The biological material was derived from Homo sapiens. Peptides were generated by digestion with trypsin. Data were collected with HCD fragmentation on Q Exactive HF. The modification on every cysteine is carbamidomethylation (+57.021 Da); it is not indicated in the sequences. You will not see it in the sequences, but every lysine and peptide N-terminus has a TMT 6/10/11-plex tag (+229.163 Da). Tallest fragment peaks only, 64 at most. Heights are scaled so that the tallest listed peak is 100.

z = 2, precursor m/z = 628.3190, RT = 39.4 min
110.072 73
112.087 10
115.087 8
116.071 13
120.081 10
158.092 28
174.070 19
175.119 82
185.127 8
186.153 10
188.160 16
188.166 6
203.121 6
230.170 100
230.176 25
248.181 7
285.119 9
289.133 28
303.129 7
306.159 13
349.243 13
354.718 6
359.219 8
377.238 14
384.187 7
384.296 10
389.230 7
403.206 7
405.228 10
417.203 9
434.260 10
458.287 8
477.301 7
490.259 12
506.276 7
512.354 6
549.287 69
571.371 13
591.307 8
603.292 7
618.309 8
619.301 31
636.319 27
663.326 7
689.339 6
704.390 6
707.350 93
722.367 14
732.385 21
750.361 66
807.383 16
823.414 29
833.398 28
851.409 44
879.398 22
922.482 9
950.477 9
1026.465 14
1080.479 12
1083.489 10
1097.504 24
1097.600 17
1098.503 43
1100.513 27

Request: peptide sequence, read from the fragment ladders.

With a charge of 2+, the precursor at m/z 628.3190 amounts to 1254.623 Da as a neutral molecule.

y series, C-terminal residue first, counted from water plus a proton (19.018):
y1 175.119: +156.101 = R
y2 306.159: +131.040 = M
y3 405.228: +99.069 = V
y4 506.276: +101.048 = T
y6 707.350: +201.074 = a gap that fits N + S (order open)
y8 879.398: +172.048 = a gap that fits D + G (order open)
Final y -> MH+: 376.23 = F with the terminal +229.16

The b ions, taken from the N-terminus, build up from a proton (1.007):
b1 377.238: +376.231 = F with the terminal +229.16
b2 434.260: +57.022 = G
b3 549.287: +115.027 = D
b4 636.319: +87.032 = S
b5 750.361: +114.042 = N
b6 851.409: +101.048 = T
b7 950.477: +99.068 = V
The whole peptide (MH+ - H2O) lies 287.14 above the last b ion, matching a gap that fits M + R, or T + W (order open)

Record: peptide FGDSNTVMR, matched; mass 1254.623 Da, calculated.

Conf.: 0.99
Ion assignments: imm(R-NH3) = 112.087; imm(F) = 120.081; y1-NH3 = 158.092; y1 = 175.119; whole tag = 230.170; int SNT-H2O = 285.119; y2-NH3 = 289.133; int SNT = 303.129; y2 = 306.159; a1 = 349.243; b1 = 377.238; y3 = 405.228; b2 = 434.260; y4 = 506.276; b3 = 549.287; y5-NH3 = 603.292; b4-H2O = 618.309; b4 = 636.319; y6-H2O = 689.339; y6 = 707.350; a5 = 722.367; b5 = 750.361; a6 = 823.414; b6-H2O = 833.398; b6 = 851.409; y8 = 879.398; a7 = 922.482; b7 = 950.477